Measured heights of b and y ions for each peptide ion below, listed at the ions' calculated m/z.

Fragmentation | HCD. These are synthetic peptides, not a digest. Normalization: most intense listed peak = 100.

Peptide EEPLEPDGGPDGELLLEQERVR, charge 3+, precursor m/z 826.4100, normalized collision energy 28
175.119 1 y1
215.648 1 y3^2
259.092 5 b2
344.198 1 y5^2
356.145 3 b3
430.288 1 y3
469.229 3 b4
598.272 7 b5
671.378 10 y11^2
687.390 1 y5
728.891 1 y12^2
777.418 4 y13^2
805.928 2 y14^2
816.432 1 y6
834.439 21 y15^2
891.953 4 y16^2
940.479 100 y17^2
1005.000 10 y18^2
1061.542 3 y19^2
1110.069 5 y20^2
1341.749 1 y11

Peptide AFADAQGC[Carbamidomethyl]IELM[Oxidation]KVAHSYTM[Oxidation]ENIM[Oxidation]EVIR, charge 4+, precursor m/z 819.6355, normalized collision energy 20
175.119 6 y1
219.113 68 b2
288.203 6 y2
290.150 25 b3
387.271 2 y3
388.720 4 y6^2
405.177 14 b4
476.214 14 b5
516.314 4 y4
604.273 9 b6
634.305 3 y10^2
663.349 18 y5
670.313 3 b18^3
738.364 7 y18^3
781.378 9 y19^3
796.022 4 b21^3
811.389 19 b15^2
819.073 24 y20^3
827.882 3 y13^2
834.036 5 b22^3
871.731 6 b23^3
872.416 7 y21^3
890.476 5 y7
891.423 37 y22^3
912.935 4 y15^2
934.109 25 y23^3
957.788 23 y24^3
996.131 50 y25^3
1019.810 100 y26^3
1050.500 3 y17^2
1250.551 5 b22^2

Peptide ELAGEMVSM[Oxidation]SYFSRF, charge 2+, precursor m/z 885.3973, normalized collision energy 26
243.134 31 b2
314.171 10 b3
322.187 5 y2
371.193 6 b4
409.219 30 y3
500.235 14 b5
556.288 50 y4
570.263 4 y9^2
631.276 15 b6
635.783 7 y10^2
700.305 3 y11^2
719.351 28 y5
728.815 4 y12^2
730.344 10 b7
764.334 12 y13^2
806.383 38 y6
820.876 3 y14^2
953.419 16 y7
964.411 3 b9
1040.451 100 y8
1139.519 43 y9
1270.559 43 y10
1399.602 9 y11
1456.624 29 y12
1527.661 20 y13

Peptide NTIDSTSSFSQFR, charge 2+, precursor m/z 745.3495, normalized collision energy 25
175.119 6 y1
216.098 58 b2
322.187 11 y2
329.182 19 b3
386.193 1 y6^2
444.209 16 b4
450.246 7 y3
480.233 1 y8^2
523.749 1 y9^2
531.241 6 b5
537.278 21 y4
581.262 1 y10^2
632.289 2 b6
637.804 11 y11^2
684.346 16 y5
688.328 3 y12^2
719.321 4 b7
771.378 26 y6
806.353 1 b8
858.410 44 y7
953.421 1 b9
959.458 27 y8
1040.453 1 b10
1046.490 39 y9
1161.517 100 y10
1168.512 1 b11
1274.601 32 y11
1315.580 1 b12
1375.649 1 y12

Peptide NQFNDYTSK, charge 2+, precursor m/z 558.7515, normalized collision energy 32
147.113 13 y1
234.145 31 y2
243.109 50 b2
335.193 40 y3
364.167 1 y6^2
390.177 8 b3
437.701 1 y7^2
498.256 29 y4
501.730 1 y8^2
613.283 24 y5
619.247 1 b5
727.326 62 y6
874.394 100 y7
1002.453 2 y8

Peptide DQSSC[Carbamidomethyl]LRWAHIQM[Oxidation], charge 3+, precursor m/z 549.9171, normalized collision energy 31
166.053 20 y1
244.093 41 b2
294.112 25 y2
331.125 3 b3
407.196 11 y3
479.240 4 y7^2
535.782 4 y8^2
544.255 17 y4
615.292 4 y5
615.797 9 y9^2
659.313 30 y10^2
702.829 100 y11^2
801.371 4 y6
957.472 1 y7
1104.489 1 b9

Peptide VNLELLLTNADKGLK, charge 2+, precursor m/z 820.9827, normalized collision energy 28
147.113 16 y1
214.119 56 b2
260.197 2 y2
317.218 17 y3
327.203 33 b3
373.214 1 y7^2
445.313 25 y4
456.245 36 b4
480.280 2 y9^2
536.822 2 y10^2
560.340 8 y5
569.329 36 b5
593.364 11 y11^2
631.377 9 y6
657.885 16 y12^2
682.413 34 b6
691.388 3 b13^2
714.427 42 y13^2
745.420 30 y7
771.448 23 y14^2
795.497 13 b7
846.468 94 y8
896.545 3 b8
959.552 100 y9
1072.636 78 y10
1081.625 3 b10
1185.720 48 y11
1196.652 3 b11
1314.763 30 y12
1324.747 1 b12
1381.769 3 b13
1427.847 11 y13
1494.853 10 b14

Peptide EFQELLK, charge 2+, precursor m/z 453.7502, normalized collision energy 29
147.113 100 y1
260.197 70 y2
315.695 13 y5^2
373.281 52 y3
389.229 11 y6^2
502.324 84 y4
630.382 81 y5
777.451 12 y6

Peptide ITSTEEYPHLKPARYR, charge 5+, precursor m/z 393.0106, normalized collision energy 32
175.119 31 y1
215.139 32 b2
331.690 33 y5^2
338.182 5 y2
347.542 98 y8^3
379.893 100 y9^3
395.738 45 y6^2
434.247 6 y10^3
452.280 97 y7^2
520.276 4 y12^3
520.809 80 y8^2
569.336 95 y9^2
650.867 7 y10^2
662.373 30 y5
715.389 5 y11^2
779.910 3 y12^2
790.468 8 y6
903.552 5 y7

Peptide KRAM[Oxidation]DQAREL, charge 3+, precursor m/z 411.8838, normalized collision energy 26
309.655 30 b5^2
417.246 24 y3
488.283 100 y4
553.275 21 y9^2
616.341 35 y5
618.303 11 b5
731.368 13 y6

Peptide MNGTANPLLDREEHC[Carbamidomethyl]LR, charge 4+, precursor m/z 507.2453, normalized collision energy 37
175.119 19 y1
246.091 4 b2
288.203 4 y2
293.150 1 y4^2
448.234 8 y3
479.914 15 y11^3
500.243 24 y7^2
557.757 9 y8^2
585.293 10 y4
589.240 2 b6
614.299 62 y9^2
670.841 28 y10^2
714.335 2 y5
719.367 100 y11^2
776.388 21 y12^2
811.907 22 y13^2
843.378 5 y6
862.431 5 y14^2
890.942 5 y15^2

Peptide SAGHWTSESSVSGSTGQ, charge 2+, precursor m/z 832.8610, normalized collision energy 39
147.076 100 y1
159.076 16 b2
204.098 83 y2
216.098 3 b3
305.146 30 y3
353.157 93 b4
392.178 5 y4
472.199 3 b9^2
536.231 7 y6
539.236 63 b5
640.284 38 b6
727.316 18 b7
856.358 20 b8
943.390 14 b9
1030.422 14 b10
1129.491 3 b11

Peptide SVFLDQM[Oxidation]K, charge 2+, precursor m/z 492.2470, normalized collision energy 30
147.113 4 y1
187.108 57 b2
294.148 13 y2
325.663 2 y5^2
334.176 14 b3
399.197 18 y6^2
422.207 9 y3
448.731 1 y7^2
537.234 61 y4
650.318 48 y5
797.386 100 y6
896.455 1 y7

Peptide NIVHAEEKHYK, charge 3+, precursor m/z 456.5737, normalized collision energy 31
147.113 27 y1
228.134 18 b2
310.176 23 y2
447.235 22 y3
452.730 13 y7^2
461.243 10 b8^2
521.259 82 y8^2
570.793 100 y9^2
627.336 15 y10^2
833.415 12 y6
904.452 34 y7